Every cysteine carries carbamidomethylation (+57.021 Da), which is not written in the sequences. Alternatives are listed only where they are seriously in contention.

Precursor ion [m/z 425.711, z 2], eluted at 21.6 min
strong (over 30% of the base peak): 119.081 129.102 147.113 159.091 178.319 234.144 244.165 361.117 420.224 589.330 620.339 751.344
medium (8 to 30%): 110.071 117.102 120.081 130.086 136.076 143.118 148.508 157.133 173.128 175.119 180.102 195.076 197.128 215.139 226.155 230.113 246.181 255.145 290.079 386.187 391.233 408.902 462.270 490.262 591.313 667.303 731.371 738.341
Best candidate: VCEAFPK
Estimated confidence: 99%
PTMs: only the fixed ones; Intensity explained: 32%
Fragment assignments:
- y1, 147.113
- y2, 244.165
- y3, 391.233
- y4, 462.270
- y5, 591.313
- y6, 751.344
- y1-H2O, 129.102
- y1-NH3, 130.086
- y2-H2O, 226.155
- internal CEA, 361.117
- imm. F, 120.081

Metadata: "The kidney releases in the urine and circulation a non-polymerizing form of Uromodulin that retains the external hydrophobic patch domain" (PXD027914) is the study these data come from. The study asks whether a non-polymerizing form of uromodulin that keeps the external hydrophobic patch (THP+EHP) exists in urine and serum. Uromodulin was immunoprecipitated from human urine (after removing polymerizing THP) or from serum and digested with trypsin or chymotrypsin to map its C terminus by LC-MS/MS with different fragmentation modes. Conditions of this sample: organism: Homo sapiens; method: Orbitrap Fusion Lumos, trypsin digest, EThcD. Proteolysis was carried out with trypsin. The method of fragmentation was HCD.